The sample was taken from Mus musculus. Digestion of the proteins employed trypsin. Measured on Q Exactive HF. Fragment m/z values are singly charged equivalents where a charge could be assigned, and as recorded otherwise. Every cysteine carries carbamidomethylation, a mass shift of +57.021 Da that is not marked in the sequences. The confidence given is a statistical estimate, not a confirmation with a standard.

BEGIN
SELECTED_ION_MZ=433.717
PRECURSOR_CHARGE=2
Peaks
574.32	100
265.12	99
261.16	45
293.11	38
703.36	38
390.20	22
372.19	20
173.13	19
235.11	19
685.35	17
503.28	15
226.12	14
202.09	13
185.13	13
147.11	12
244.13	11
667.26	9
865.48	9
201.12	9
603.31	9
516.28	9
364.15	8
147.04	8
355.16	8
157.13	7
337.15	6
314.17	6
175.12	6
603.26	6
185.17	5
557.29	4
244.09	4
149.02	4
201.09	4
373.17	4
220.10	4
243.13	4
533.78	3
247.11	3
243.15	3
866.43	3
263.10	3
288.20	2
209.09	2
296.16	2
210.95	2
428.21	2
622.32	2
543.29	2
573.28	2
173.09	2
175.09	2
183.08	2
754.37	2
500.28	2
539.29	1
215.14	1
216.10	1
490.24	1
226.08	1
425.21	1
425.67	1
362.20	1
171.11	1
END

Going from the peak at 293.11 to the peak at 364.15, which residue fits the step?
Gap 71.04: alanine (A), residue mass 71.04.

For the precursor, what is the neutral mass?
865.419 Da, i.e. (m/z − 1.00728) × 2.

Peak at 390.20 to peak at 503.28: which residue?
A residue mass of 113.08, that of leucine or isoleucine (L/I), matches the observed gap of 113.08.

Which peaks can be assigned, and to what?
| m/z | ion |
|---|---|
| 147.11 | y1 |
| 261.16 | y2 |
| 390.20 | y3 |
| 503.28 | y4 |
| 574.32 | y5 |
| 703.36 | y6 |
| 293.11 | b2 |
| 364.15 | b3 |
| 243.15 | y2-18 |
| 244.13 | y2-17 |
| 372.19 | y3-18 |
| 373.17 | y3-17 |
| 557.29 | y5-17 |
| 685.35 | y6-18 |
| 265.12 | a2 |
| 425.21 | precursor-17^2 |
| 866.43 | precursor |
| 157.13 | int. AL-28 |
| 173.09 | int. EA-28 |
| 183.08 | int. EA-18 |
| 185.13 | int. AL |
| 201.09 | int. EA |
| 215.14 | int. LE-28 |
| 216.10 | int. EN-28 |
| 226.08 | int. EN-18 |
| 243.13 | int. LE |
| 244.09 | int. EN |
| 296.16 | int. EAL-18 |
| 314.17 | int. EAL |
| 428.21 | int. ALEN |

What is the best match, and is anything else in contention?
YEALENK [99%]

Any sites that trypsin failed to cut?
No missed sites.

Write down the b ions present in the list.
b2 and b3.

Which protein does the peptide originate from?
Structural maintenance of chromosomes protein 2 (Smc2, Q8CG48), residues 773 to 779.

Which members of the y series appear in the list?
y1, y2, y3, y4, y5 and y6.